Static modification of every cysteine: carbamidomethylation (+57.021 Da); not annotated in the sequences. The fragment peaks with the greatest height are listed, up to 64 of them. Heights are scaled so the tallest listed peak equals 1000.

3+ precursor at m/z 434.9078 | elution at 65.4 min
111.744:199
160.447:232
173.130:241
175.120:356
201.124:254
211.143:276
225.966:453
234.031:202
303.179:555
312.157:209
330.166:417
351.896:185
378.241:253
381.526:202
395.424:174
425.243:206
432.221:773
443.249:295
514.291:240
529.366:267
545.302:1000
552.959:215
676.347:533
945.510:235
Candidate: ISELLAMLEQR
How sure: high
Elemental formula: C56H99N15O18S
Explained intensity: 61%
Marked peaks:
ion	m/z
a2	173.130
y1	175.120
b2	201.124
y2	303.179
b3-H2O	312.157
b3	330.166
b4-H2O	425.243
y3	432.221
b4	443.249
y4	545.302
y5	676.347

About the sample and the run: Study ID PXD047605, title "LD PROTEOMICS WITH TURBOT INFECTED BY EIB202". The material is from Scophthalmus maximus. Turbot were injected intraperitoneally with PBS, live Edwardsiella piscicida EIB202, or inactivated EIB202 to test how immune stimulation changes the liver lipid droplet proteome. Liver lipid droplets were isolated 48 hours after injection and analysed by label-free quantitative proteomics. Sample details: material: liver lipid droplets; time: 48 hours post-injection; treatment: PBS injection (control). The enzyme used for digestion was trypsin. MS instrument: Q Exactive HF | fragmentation: HCD.